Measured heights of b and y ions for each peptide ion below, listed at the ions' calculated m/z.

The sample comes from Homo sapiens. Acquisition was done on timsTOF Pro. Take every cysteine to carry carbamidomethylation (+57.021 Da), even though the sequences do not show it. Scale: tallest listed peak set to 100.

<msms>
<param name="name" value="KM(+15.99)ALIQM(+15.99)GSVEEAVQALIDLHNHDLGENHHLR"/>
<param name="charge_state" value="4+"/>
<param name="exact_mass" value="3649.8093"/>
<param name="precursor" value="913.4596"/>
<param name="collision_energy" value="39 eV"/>
<mz_values>347.175 351.204 424.722 425.262 453.233 460.259 496.749 545.773 546.283 573.343 610.804 614.302 671.324 675.326 676.364 701.401 710.844 739.853 760.378 796.395 805.406 824.408 848.437 853.909 859.926 862.428 905.458 910.451 966.993 973.010 975.512 992.490 1002.512 1030.524 1066.541 1091.559 1116.075 1151.594 1216.115 1220.601 1280.636 1281.146 1330.170 1341.641 1423.712 1519.750</mz_values>
<intensity_values>52 25 35 45 45 46 51 17 32 24 48 28 40 53 38 29 100 28 29 48 49 41 55 36 41 17 36 14 42 30 13 13 55 34 51 12 18 41 31 20 34 23 13 20 23 16</intensity_values>
<ion>"b3" "b6(2+)" "b7(2+)" "y3" "b8(2+)" "b4" "b9(2+)" "y9(2+)" "b10(2+)" "b5" "b11(2+)" "y10(2+)" "y11(2+)" "b12(2+)" "y5" "b6" "b13(2+)" "y12(2+)" "b14(2+)" "y13(2+)" "y6" "b15(2+)" "b7" "y14(2+)" "b16(2+)" "y7" "b8" "y15(2+)" "y16(2+)" "b18(2+)" "y8" "b9" "y17(2+)" "b19(2+)" "y18(2+)" "b10" "y19(2+)" "y20(2+)" "y21(2+)" "b11" "y22(2+)" "b23(2+)" "y23(2+)" "y11" "b26(2+)" "b14"</ion>
</msms>

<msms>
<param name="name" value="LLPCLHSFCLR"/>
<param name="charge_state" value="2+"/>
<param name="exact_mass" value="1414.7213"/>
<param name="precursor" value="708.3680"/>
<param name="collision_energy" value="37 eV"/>
<mz_values>448.234 595.302 682.334 819.393 932.477 1189.561</mz_values>
<intensity_values>46 85 65 100 55 13</intensity_values>
<ion>"y3" "y4" "y5" "y6" "y7" "y9"</ion>
</msms>

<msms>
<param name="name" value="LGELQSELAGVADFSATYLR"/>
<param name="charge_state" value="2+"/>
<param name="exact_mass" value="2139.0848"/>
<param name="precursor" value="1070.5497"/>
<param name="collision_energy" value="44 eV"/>
<mz_values>288.203 300.155 413.239 451.266 541.298 552.314 623.351 628.330 710.383 757.373 857.452 870.457 941.494 972.479 998.515 1043.516 1097.584 1142.584 1168.621 1199.605 1270.643 1383.727 1512.769 1599.801</mz_values>
<intensity_values>37 34 38 5 49 31 29 37 22 63 32 54 100 68 26 50 54 27 12 32 49 19 16 5</intensity_values>
<ion>"y2" "b3" "b4" "y3" "b5" "y4" "y5" "b6" "y6" "b7" "y7" "b8" "b9" "y8" "b10" "y9" "b11" "y10" "b12" "y11" "y12" "y13" "y14" "y15"</ion>
</msms>

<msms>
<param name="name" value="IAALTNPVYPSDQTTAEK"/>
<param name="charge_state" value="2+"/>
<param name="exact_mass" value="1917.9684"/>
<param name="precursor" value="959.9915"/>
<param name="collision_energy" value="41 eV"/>
<mz_values>256.166 470.297 584.340 780.461 792.373 879.405 943.525 976.458 1335.643</mz_values>
<intensity_values>57 36 55 29 100 35 29 40 43</intensity_values>
<ion>"b3" "b5" "b6" "b8" "y7" "y8" "b9" "y9" "y12"</ion>
</msms>

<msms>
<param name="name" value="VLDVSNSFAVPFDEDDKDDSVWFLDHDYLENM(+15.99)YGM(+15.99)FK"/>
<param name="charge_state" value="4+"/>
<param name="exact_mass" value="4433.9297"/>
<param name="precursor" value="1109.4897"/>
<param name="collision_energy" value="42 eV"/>
<mz_values>213.160 328.187 427.255 441.217 514.287 628.330 661.301 715.362 808.337 862.430 904.387 933.468 977.921 1032.536 1054.968 1070.961 1164.506 1279.038 1327.570 1343.085 1522.634 1702.208</mz_values>
<intensity_values>41 100 30 22 36 13 27 24 13 6 24 14 30 11 25 45 24 37 5 17 22 22</intensity_values>
<ion>"b2" "b3" "b4" "y3" "b5" "b6" "y5" "b7" "y6" "b8" "y14(2+)" "b9" "y15(2+)" "b10" "b19(2+)" "y16(2+)" "y9" "y20(2+)" "y10" "y21(2+)" "y24(2+)" "y27(2+)"</ion>
</msms>

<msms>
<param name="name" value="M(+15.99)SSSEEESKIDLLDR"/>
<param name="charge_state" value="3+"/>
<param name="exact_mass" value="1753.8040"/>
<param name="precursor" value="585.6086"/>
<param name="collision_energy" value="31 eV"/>
<mz_values>235.075 290.146 322.107 403.230 436.764 480.280 516.314 538.181 544.801 609.322 631.341 667.224 673.844 717.360 733.340 744.425 760.876 804.392 872.520 959.552 1011.394 1088.595 1217.637</mz_values>
<intensity_values>16 12 18 8 37 27 91 16 20 20 100 18 25 30 9 62 25 28 20 24 3 23 3</intensity_values>
<ion>"b2" "y2" "b3" "y3" "y7(2+)" "y8(2+)" "y4" "b5" "y9(2+)" "y10(2+)" "y5" "b6" "y11(2+)" "y12(2+)" "b13(2+)" "y6" "y13(2+)" "y14(2+)" "y7" "y8" "b9" "y9" "y10"</ion>
</msms>

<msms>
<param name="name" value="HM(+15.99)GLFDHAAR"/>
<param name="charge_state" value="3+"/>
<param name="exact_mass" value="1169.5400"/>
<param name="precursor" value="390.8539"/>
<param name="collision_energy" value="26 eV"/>
<mz_values>246.156 285.102 285.143 317.193 342.123 358.677 443.730 454.252 455.207 463.203 517.248 569.279 602.276 716.347 717.302 829.432 886.453</mz_values>
<intensity_values>14 30 37 66 17 32 34 100 15 14 11 16 3 38 20 16 22</intensity_values>
<ion>"y2" "b2" "y5(2+)" "y3" "b3" "y6(2+)" "y8(2+)" "y4" "b4" "b8(2+)" "y9(2+)" "y5" "b5" "y6" "b6" "y7" "y8"</ion>
</msms>

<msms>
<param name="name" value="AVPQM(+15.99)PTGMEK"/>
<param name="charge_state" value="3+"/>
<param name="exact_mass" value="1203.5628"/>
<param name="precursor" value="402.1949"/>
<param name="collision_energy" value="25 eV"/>
<mz_values>283.136 396.224 464.217 543.260 565.265 567.270 662.318 809.353</mz_values>
<intensity_values>83 100 56 25 99 96 74 82</intensity_values>
<ion>"y5(2+)" "b4" "y4" "b5" "y5" "y10(2+)" "y6" "y7"</ion>
</msms>

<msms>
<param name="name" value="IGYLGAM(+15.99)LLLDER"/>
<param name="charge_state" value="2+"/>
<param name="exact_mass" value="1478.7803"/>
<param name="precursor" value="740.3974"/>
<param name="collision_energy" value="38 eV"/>
<mz_values>304.162 334.176 419.188 447.260 504.282 532.273 575.319 645.357 722.354 758.441 835.438 905.476 948.522 976.513 1033.535 1146.619 1366.703</mz_values>
<intensity_values>96 83 100 35 23 92 36 99 26 25 22 39 12 48 52 40 31</intensity_values>
<ion>"y2" "b3" "y3" "b4" "b5" "y4" "b6" "y5" "b7" "y6" "b8" "y7" "b9" "y8" "y9" "y10" "y12"</ion>
</msms>